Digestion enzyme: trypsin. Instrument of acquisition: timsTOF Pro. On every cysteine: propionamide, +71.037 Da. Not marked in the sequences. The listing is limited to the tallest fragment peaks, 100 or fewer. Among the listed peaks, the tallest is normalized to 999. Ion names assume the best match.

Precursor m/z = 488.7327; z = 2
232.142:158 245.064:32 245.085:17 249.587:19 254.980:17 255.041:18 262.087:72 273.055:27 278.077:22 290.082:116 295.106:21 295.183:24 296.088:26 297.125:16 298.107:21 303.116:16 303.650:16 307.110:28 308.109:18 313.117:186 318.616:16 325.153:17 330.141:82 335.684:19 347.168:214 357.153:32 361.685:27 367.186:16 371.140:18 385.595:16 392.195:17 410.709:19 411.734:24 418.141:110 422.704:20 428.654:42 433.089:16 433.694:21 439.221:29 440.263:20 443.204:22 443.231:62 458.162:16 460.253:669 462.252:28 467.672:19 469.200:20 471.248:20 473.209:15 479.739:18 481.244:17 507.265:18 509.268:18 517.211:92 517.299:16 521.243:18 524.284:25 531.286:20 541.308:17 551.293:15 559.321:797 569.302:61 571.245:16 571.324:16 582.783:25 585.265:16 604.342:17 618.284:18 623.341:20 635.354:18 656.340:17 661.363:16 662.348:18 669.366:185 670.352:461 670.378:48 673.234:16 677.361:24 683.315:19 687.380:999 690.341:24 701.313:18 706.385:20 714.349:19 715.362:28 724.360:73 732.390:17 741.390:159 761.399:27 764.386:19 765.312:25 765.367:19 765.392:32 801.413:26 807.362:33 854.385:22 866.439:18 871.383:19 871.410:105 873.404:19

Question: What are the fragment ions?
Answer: 232.142 is y2 +GR, 347.168 is y3 +D, 460.253 is y4 +I, 559.321 is y5 +V, 687.380 is y6 +Q, 290.082 is b2 +DC, 418.141 is b3 +Q, 517.211 is b4 +V, 330.141 is y3-NH3, 443.231 is y4-NH3, 541.308 is y5-H2O, 669.366 is y6-H2O, 670.352 is y6-NH3, 335.684 is y6-NH3^2+, 422.704 is y7-NH3^2+, 262.087 is a2, 303.116 is internal-CQ

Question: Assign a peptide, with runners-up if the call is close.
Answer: DCQVIDGR
Chance of being right: 0.99

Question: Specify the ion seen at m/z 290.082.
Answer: m/z 290.082 represents b2, namely the first 2 residues (DC), charge 1+.

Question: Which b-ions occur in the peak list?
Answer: b2, b3 and b4.

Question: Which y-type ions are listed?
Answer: y2, y3, y4, y5 and y6.